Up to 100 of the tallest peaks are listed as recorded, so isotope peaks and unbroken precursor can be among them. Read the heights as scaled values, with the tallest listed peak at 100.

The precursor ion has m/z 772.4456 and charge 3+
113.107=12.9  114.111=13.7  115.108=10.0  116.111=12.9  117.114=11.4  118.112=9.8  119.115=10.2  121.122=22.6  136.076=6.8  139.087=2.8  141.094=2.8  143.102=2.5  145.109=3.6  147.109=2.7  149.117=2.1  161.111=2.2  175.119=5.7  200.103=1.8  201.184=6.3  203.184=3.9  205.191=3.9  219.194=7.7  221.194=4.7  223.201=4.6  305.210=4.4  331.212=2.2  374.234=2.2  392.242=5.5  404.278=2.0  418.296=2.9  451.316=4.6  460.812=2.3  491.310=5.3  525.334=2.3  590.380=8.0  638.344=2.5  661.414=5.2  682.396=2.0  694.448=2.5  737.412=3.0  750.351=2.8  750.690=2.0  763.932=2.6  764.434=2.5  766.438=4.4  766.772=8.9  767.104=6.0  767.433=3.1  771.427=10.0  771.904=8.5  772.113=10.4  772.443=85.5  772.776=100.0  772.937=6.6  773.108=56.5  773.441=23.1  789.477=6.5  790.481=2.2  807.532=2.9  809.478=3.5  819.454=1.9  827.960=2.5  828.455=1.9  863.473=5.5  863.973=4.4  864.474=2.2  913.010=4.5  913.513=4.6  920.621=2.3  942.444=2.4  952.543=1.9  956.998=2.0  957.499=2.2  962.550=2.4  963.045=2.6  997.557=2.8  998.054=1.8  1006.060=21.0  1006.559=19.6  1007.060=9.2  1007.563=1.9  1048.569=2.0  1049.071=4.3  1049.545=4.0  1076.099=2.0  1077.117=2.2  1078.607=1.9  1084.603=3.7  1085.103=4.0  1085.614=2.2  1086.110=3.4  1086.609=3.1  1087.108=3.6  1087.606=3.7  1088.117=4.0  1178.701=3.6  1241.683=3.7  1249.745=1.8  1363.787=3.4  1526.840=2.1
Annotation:
reporter	113.107
reporter	114.111
reporter	115.108
reporter	116.111
reporter	117.114
reporter	118.112
reporter	119.115
reporter	121.122
Y immonium	136.076
y1	175.119
internal AQ	200.103
cleaved tag	305.210
b1	392.242
y4++	404.278
y5++	460.812
b2	491.310
y6++	525.334
b3	590.380
b4	661.414
y9++	682.396
y3	694.448
y10++	763.932
y10++ M+1	764.434
prec-H2O+++	766.438
prec-NH3+++	766.772
prec-NH3+++ M+1	767.104
prec-NH3+++ M+2	767.433
prec+++	772.443
prec+++ M+1	772.776
prec+++ M+2	773.108
prec+++ M+3	773.441
b5	789.477
b5 M+1	790.481
y4	807.532
y11-NH3++	819.454
y11++	827.960
y11++ M+1	828.455
y12++	863.473
y12++ M+1	863.973
y12++ M+2	864.474
y13++	913.010
y13++ M+1	913.513
y5	920.621
b6	952.543
y14++	962.550
y14++ M+1	963.045
b7-NH3	1049.545
y7	1178.701
y8	1249.745
y9	1363.787
y10	1526.840
Suggested sequence: (+304.21)-SVVAQYNAEELLSK(+304.21)R
Match confidence: 99%
Modifications: an iTRAQ 8-plex tag on the N-terminus and an iTRAQ 8-plex tag on K14
Bond coverage: 13 of 14
Measured neutral mass: 2314.315 Da
Residues whose order the peaks leave open: S13-K14

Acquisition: This one is from Phaeodactylum tricornutum. Conditions of this sample: material: cells. The digestion used trypsin. The measurements were made on LTQ Orbitrap Velos.